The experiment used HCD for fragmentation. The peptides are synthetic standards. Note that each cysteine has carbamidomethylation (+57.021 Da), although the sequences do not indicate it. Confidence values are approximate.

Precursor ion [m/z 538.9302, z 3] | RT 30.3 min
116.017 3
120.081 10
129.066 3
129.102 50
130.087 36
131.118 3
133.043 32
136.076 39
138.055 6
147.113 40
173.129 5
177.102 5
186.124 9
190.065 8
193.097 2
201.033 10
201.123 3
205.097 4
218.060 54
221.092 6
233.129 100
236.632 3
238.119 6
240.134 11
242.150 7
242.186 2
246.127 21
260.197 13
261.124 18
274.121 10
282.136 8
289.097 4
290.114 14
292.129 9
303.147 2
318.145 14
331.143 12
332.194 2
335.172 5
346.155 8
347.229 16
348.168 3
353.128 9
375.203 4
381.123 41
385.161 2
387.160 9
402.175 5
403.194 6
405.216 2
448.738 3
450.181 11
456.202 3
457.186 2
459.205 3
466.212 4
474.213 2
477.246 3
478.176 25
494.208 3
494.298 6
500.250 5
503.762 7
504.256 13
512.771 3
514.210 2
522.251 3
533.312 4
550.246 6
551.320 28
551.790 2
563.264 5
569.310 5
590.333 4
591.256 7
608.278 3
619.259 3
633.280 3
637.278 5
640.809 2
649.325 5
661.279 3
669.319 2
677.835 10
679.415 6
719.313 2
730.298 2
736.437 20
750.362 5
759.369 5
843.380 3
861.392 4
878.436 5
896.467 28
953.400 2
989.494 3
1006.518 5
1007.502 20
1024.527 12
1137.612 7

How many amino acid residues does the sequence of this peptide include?
Number of residues: 14.

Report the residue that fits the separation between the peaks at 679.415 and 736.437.
The gap equals 57.022 and corresponds to glycine (G), which has a residue mass of 57.021.

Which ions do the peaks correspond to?
147.113	y1
260.197	y2
347.229	y3
494.298	y4
551.320	y5
679.415	y6
736.437	y7
896.467	y8
448.738	y8²⁺
1024.527	y9
512.771	y9²⁺
1137.612	y10
569.310	y10²⁺
649.325	y11²⁺
677.835	y12²⁺
759.369	y13²⁺
261.124	b2
318.145	b3
478.176	b4
591.256	b5
719.313	b6
129.102	y1-H2O
130.087	y1-NH3
242.186	y2-H2O
533.312	y5-H2O
1006.518	y9-H2O
1007.502	y9-NH3
503.762	y9-H2O²⁺
504.256	y9-NH3²⁺
640.809	y11-NH3²⁺
669.319	y12-NH3²⁺
750.362	y13-H2O²⁺
233.129	a2
450.181	a4
563.264	a5
173.129	SL-CO internal
177.102	GF-CO internal
186.124	GK internal
190.065	GC-CO internal
193.097	YG-CO internal
201.123	SL internal
205.097	GF internal
218.060	GC internal
221.092	YG internal
242.150	IQ internal
246.127	CI-CO internal
274.121	CI internal
289.097	QC internal
292.129	GFS internal
331.143	GCI internal
346.155	CGK internal
381.123	YGC internal
405.216	GFSL internal
459.205	GCIQ internal
474.213	QCGK internal
494.208	YGCI internal
120.081	immonium F
133.043	immonium C(cam)
136.076	immonium Y

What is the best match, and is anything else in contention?
PYGCIQCGKGFSLK (confidence 99%)

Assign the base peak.
The peak at m/z 233.129 comes from a2, that is, the first 2 residues (PY), charge 1+, minus CO.